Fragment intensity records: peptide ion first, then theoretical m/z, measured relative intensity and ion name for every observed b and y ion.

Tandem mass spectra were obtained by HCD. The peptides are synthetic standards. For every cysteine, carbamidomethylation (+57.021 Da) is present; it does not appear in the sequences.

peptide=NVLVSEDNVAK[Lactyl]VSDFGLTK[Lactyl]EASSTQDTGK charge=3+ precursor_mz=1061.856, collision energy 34
147.113 (18) [y(1)]
204.134 (20) [y(2)]
214.119 (75) [b(2)]
305.182 (26) [y(3)]
327.203 (100) [b(3)]
420.209 (26) [y(4)]
426.271 (21) [b(4)]
548.267 (13) [y(5)]
649.315 (31) [y(6)]
736.347 (42) [y(7)]
823.379 (48) [y(8)]
871.416 (17) [b(8)]
894.416 (53) [y(9)]
970.484 (16) [b(9)]
1023.459 (62) [y(10)]
1041.521 (21) [b(10)]
1223.575 (30) [y(11)]
1324.623 (39) [y(12)]
1494.728 (15) [y(14)]

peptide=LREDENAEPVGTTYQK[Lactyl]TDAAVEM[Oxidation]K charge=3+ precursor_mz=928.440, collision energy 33
147.113 (6) [y(1)]
294.148 (18) [y(2)]
414.696 (3) [b(7)^2]
423.191 (13) [y(3)]
479.217 (7) [b(8)^2]
514.262 (6) [b(4)]
522.259 (14) [y(4)]
527.744 (5) [b(9)^2]
577.278 (4) [b(10)^2]
593.296 (15) [y(5)]
643.305 (5) [b(5)]
664.333 (11) [y(6)]
757.348 (6) [b(6)]
779.360 (12) [y(7)]
828.385 (20) [b(7)]
865.419 (7) [y(15)^2]
880.408 (26) [y(8)]
957.427 (100) [b(8)]
1080.524 (17) [y(9)]
1153.548 (19) [b(10)]
1208.583 (8) [y(10)]
1210.570 (11) [b(11)]
1311.618 (6) [b(12)]
1371.646 (6) [y(11)]
1412.665 (6) [b(13)]
1703.787 (8) [b(15)]

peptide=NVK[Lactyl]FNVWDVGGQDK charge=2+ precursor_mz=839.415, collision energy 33
147.113 (13) [y(1)]
214.119 (32) [b(2)]
262.140 (14) [y(2)]
390.198 (6) [y(3)]
414.235 (100) [b(3)]
447.220 (29) [y(4)]
504.241 (91) [y(5)]
561.303 (20) [b(4)]
603.310 (78) [y(6)]
675.346 (4) [b(5)]
718.337 (55) [y(7)]
774.414 (7) [b(6)]
904.416 (95) [y(8)]
960.494 (2) [b(7)]
1003.484 (33) [y(9)]
1117.527 (55) [y(10)]
1264.596 (70) [y(11)]
1464.712 (26) [y(12)]

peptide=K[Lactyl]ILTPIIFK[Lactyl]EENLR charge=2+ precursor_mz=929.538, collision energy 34
175.119 (10) [y(1)]
288.203 (2) [y(2)]
314.207 (32) [b(2)]
402.246 (5) [y(3)]
427.292 (18) [b(3)]
528.339 (5) [b(4)]
531.289 (5) [y(4)]
660.331 (5) [y(5)]
665.872 (2) [y(10)^2]
860.447 (7) [y(6)]
1007.516 (20) [y(7)]
1120.600 (17) [y(8)]
1233.684 (6) [y(9)]
1330.737 (100) [y(10)]
1431.784 (27) [y(11)]
1544.868 (34) [y(12)]
1657.952 (1) [y(13)]

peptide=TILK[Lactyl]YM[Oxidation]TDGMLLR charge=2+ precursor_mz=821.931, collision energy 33
175.119 (33) [y(1)]
215.139 (78) [b(2)]
288.203 (17) [y(2)]
328.223 (11) [b(3)]
401.287 (9) [y(3)]
528.339 (9) [b(4)]
589.349 (73) [y(5)]
658.323 (9) [y(10)^2]
704.376 (23) [y(6)]
805.424 (44) [y(7)]
952.459 (49) [y(8)]
1115.522 (100) [y(9)]
1315.638 (22) [y(10)]
1428.723 (20) [y(11)]

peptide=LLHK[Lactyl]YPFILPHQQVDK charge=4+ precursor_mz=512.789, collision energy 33
147.113 (16) [y(1)]
227.175 (8) [b(2)]
262.140 (12) [y(2)]
361.208 (4) [y(3)]
362.211 (3) [b(8)^3]
364.211 (7) [b(5)^2]
364.234 (20) [b(3)]
377.696 (41) [y(6)^2]
412.737 (9) [b(6)^2]
426.222 (80) [y(7)^2]
441.247 (13) [y(11)^3]
482.764 (15) [y(8)^2]
489.267 (5) [y(4)]
539.306 (10) [y(9)^2]
564.350 (29) [b(4)]
607.993 (2) [y(14)^3]
612.840 (7) [y(10)^2]
617.325 (19) [y(5)]
645.688 (3) [y(15)^3]
661.367 (7) [y(11)^2]
727.414 (36) [b(5)]
754.384 (21) [y(6)]
851.437 (100) [y(7)]
964.521 (22) [y(8)]
971.535 (9) [b(7)]
1077.605 (10) [y(9)]

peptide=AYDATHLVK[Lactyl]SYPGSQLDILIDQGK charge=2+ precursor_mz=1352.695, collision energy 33
147.113 (6) [y(1)]
204.134 (20) [y(2)]
332.193 (30) [y(3)]
350.135 (11) [b(3)]
447.220 (60) [y(4)]
522.219 (6) [b(5)]
560.304 (34) [y(5)]
659.278 (56) [b(6)]
673.388 (46) [y(6)]
772.362 (100) [b(7)]
786.472 (20) [y(7)]
871.431 (65) [b(8)]
901.499 (16) [y(8)]
1014.583 (11) [y(9)]
1071.547 (56) [b(9)]
1158.579 (24) [b(10)]
1321.642 (24) [b(11)]
1383.748 (51) [y(13)]
1633.843 (14) [y(15)]
1833.959 (5) [y(16)]
1918.918 (6) [b(17)]

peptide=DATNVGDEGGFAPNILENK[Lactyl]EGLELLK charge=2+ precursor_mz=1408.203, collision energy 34
147.113 (29) [y(1)]
187.071 (59) [b(2)]
260.197 (38) [y(2)]
288.119 (36) [b(3)]
373.281 (42) [y(3)]
402.162 (62) [b(4)]
501.230 (92) [b(5)]
502.324 (48) [y(4)]
558.252 (11) [b(6)]
615.408 (15) [y(5)]
672.429 (100) [y(6)]
673.279 (8) [b(7)]
801.472 (57) [y(7)]
802.321 (12) [b(8)]
841.472 (3) [y(14)^2]
859.343 (7) [b(9)]
916.364 (13) [b(10)]
1001.588 (42) [y(8)]
1063.433 (11) [b(11)]
1115.631 (67) [y(9)]
1134.470 (7) [b(12)]
1244.673 (51) [y(10)]
1357.757 (52) [y(11)]
1470.841 (14) [y(12)]
1584.884 (6) [y(13)]
1681.937 (84) [y(14)]
1752.974 (22) [y(15)]
1900.043 (3) [y(16)]
1957.064 (3) [y(17)]

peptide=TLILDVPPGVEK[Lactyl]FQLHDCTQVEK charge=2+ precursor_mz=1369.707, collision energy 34
147.113 (6) [y(1)]
215.139 (100) [b(2)]
328.223 (48) [b(3)]
375.224 (6) [y(3)]
441.307 (6) [b(4)]
503.282 (7) [y(4)]
556.334 (23) [b(5)]

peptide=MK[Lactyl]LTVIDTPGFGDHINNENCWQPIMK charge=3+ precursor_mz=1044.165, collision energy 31
147.113 (8) [y(1)]
278.153 (6) [y(2)]
332.164 (100) [b(2)]
445.248 (27) [b(3)]
488.290 (21) [y(4)]
546.296 (16) [b(4)]
616.349 (7) [y(5)]
645.364 (5) [b(5)]
758.448 (1) [b(6)]
802.428 (4) [y(6)]
1076.502 (1) [y(8)]
1322.102 (17) [b(22)^2]
1332.687 (1) [b(12)]
1546.714 (1) [y(12)]

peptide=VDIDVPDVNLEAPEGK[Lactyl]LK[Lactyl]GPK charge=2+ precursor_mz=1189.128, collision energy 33
215.103 (42) [b(2)]
301.187 (10) [y(3)]
328.187 (15) [b(3)]
443.214 (45) [b(4)]
501.303 (18) [y(4)]
614.387 (12) [y(5)]
754.362 (6) [b(7)]
871.525 (14) [y(7)]
1097.620 (100) [y(9)]
1168.657 (62) [y(10)]
1297.700 (38) [y(11)]
1524.827 (24) [y(13)]
1835.975 (33) [y(16)]